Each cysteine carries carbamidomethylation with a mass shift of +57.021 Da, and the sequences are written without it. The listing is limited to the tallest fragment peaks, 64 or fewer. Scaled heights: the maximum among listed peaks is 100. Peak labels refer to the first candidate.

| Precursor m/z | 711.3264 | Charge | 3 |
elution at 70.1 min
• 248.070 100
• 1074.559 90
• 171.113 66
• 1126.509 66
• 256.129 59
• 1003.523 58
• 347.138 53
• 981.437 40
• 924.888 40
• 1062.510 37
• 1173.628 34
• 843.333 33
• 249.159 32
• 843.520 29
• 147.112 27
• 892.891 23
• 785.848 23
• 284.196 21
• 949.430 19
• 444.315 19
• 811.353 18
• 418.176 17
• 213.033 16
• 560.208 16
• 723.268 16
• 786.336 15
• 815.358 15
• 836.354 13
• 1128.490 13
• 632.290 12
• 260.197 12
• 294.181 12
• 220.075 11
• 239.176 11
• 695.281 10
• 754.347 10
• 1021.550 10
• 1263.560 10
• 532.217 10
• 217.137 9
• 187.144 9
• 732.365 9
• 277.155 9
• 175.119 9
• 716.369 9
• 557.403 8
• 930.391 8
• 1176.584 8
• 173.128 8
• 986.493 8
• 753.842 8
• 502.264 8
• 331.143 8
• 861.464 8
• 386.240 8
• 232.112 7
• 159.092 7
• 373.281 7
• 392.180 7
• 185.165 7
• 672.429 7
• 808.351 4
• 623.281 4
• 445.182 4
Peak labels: 147.112 is y1, 294.181 is y2, 815.358 is y7, 930.391 is y8, 1126.509 is y10, 1263.560 is y11, 632.290 is y11++, 785.848 is y14++, 924.888 is y16++, 981.437 is y17++, 171.113 is b2, 284.196 is b3, 277.155 is y2-NH3, 623.281 is y5-H2O, 1062.510 is y10-CH4SO, 753.842 is y14-CH4SO++, 892.891 is y16-CH4SO++, 949.430 is y17-CH4SO++, 392.180 is internal LYD, 445.182 is internal GSYH, 754.347 is y14-CH4SO++ 13C
Putative peptide: AVLYDGSYHPVDSSEM[+15.9949]AFK 99%
PTMs: oxidation on M16 | Error: +0.3 ppm | Residues the ladder does not order: A1-V2, Y4-D5, G6-Y8, P10-V11, S13-A17
Probably mixed in: SCVACGNDIALIK (2+), giving 248.070 is b2, 260.197 is y2, 347.138 is b3, 373.281 is y3, 418.176 is b4, 444.315 is y4, 557.403 is y5, 672.429 is y6, 1003.523 is y9, 1074.559 is y10, 1173.628 is y11

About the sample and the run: Enzyme: trypsin.